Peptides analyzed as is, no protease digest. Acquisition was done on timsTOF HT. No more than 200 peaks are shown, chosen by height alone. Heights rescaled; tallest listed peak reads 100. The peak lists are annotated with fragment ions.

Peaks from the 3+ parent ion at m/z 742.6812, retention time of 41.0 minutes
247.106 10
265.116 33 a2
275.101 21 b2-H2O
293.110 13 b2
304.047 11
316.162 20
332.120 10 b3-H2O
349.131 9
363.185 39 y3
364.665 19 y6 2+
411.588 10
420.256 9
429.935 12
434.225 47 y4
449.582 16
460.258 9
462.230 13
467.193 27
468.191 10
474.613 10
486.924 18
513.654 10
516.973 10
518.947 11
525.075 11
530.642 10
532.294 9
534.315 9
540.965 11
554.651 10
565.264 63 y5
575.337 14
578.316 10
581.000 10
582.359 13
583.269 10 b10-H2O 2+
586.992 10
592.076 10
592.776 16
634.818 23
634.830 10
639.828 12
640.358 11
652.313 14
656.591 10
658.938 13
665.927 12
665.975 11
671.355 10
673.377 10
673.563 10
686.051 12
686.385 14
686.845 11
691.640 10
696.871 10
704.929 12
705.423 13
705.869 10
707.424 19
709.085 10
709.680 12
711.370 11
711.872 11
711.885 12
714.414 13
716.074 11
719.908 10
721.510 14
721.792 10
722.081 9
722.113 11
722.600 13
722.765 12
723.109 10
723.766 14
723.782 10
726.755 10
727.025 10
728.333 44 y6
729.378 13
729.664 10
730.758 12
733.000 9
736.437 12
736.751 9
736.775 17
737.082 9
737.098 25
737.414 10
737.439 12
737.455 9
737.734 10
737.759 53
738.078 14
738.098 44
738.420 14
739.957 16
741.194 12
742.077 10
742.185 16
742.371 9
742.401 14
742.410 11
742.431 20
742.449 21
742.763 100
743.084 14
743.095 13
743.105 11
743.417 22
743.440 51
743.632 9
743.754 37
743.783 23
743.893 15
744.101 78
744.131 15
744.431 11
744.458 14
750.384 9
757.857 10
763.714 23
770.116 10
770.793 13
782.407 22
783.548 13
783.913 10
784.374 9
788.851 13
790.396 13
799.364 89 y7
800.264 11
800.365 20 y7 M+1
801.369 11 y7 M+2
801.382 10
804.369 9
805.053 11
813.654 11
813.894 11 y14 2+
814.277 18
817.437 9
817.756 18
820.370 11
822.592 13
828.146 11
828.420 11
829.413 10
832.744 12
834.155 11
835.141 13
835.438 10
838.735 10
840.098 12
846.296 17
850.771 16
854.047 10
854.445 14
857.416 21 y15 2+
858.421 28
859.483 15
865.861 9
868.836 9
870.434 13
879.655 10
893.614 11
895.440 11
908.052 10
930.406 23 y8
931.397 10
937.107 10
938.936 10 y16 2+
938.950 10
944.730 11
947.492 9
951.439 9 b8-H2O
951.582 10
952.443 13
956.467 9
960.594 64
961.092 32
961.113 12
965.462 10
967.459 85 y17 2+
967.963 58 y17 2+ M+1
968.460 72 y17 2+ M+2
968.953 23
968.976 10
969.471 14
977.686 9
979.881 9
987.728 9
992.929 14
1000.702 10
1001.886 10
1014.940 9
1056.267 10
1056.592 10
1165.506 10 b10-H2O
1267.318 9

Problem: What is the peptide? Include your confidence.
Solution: EYGYSNRVVDLMAYMASKE, confident

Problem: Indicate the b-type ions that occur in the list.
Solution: b2.

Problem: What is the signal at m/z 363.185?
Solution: m/z 363.185 corresponds to y3, i.e. the last 3 residues (SKE), charge 1+.

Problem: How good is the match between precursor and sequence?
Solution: Computed m/z 742.6784, giving +3.8 ppm error.

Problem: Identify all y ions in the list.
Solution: y3, y4, y5, y6, y7, y8, y14, y15, y16 and y17.